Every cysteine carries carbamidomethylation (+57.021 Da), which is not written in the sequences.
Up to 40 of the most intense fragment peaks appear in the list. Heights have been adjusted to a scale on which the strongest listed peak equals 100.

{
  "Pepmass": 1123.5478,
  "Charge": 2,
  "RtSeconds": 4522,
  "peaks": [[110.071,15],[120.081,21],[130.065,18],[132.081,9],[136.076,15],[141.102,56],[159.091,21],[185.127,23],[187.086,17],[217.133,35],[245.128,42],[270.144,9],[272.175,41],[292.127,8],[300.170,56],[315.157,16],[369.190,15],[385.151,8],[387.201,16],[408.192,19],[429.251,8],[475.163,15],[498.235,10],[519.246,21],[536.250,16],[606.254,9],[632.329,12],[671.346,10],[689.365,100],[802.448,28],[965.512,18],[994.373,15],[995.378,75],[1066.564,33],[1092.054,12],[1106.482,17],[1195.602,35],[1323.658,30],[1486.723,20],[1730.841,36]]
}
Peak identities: y_1+ +R(+10) 185.13 | y_3+ +MI 429.25 | y_5+ +PY 689.37 | y_6+ +L 802.45 | y_7+ +Y 965.51 | y_8+ +T 1066.56 | y_9+ +E 1195.60 | y_10+ +Q 1323.66 | y_11+ +Y 1486.72 | y_13+ +PF 1730.84 | b_2+ +IW 300.17 | b_3+ +S 387.20 | b_3-H2O+ 369.19 | b_4-H2O+ 498.24 | a_2+ 272.18 | internal PF-CO 217.13 | internal PF 245.13 | internal YQ 292.13 | internal PFY 408.19 | internal PFYQ 536.25 | imm F 120.08 | imm Y 136.08 | imm W 159.09
Suggested sequence: IWSEPFYQETYLPYMIR(+10) (confidence 0.99)
Monoisotopic mass: 2245.0793 Da
Bonds covered: 12 of 16
Taxon: Homo sapiens
Stretches of unproven order: I1-W2, P5-F6, P13-Y14, M15-I16

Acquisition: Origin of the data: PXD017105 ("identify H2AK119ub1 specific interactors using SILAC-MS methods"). Taxonomy: Homo sapiens. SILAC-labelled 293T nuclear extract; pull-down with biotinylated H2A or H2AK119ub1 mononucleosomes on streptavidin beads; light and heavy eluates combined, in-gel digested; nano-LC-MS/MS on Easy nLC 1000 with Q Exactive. Recorded for this sample: strain: HEK293T; material: nuclear extract pull-down; extract: mononucleosome pull-down, in-gel digest; bait: H2AK119ub1 mononucleosome and unmodified H2A mononucleosome mixed. Digestion enzyme: trypsin. Instrument = Q Exactive; fragmentation = HCD.